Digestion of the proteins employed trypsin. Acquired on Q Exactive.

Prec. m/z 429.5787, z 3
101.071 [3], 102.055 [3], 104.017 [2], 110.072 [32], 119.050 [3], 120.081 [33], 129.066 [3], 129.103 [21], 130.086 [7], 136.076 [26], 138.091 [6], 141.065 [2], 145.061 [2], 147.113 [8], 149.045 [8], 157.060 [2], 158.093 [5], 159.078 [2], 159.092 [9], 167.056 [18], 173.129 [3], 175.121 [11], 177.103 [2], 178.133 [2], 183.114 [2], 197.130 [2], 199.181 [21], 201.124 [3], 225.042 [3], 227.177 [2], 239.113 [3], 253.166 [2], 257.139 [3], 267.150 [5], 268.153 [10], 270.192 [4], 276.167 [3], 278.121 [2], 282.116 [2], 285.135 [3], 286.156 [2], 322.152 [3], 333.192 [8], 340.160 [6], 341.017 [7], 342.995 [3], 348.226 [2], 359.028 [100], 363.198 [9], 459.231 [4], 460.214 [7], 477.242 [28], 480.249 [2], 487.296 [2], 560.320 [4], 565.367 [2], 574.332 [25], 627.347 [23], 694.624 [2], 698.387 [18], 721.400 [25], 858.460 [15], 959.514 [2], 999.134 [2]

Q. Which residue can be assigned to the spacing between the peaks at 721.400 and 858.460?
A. That is a gap of 137.060, so it matches histidine (H) (residue mass 137.059).

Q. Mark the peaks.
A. 101.071 [Q immonium]; 110.072 [H immonium]; 120.081 [F immonium]; 158.093 [y_1-NH3]; 175.121 [y_1]; 199.181 [a_2]; 227.177 [b_2]; 270.192 [y_2-H2O]; 322.152 [int TTH-H2O]; 340.160 [int TTH]; 480.249 [y_8(2+)]; 487.296 [y_4]; 574.332 [y_5]; 721.400 [y_6]; 858.460 [y_7]; 959.514 [y_8]

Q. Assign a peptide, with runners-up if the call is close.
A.
1) LLTTHFSAQLR [0.99]

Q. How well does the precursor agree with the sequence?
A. The theoretical m/z is 429.5787, which gives an error of 0.0 ppm.

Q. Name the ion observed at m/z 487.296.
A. m/z 487.296 is due to y_4, that is, the last 4 residues (AQLR), charge 1+.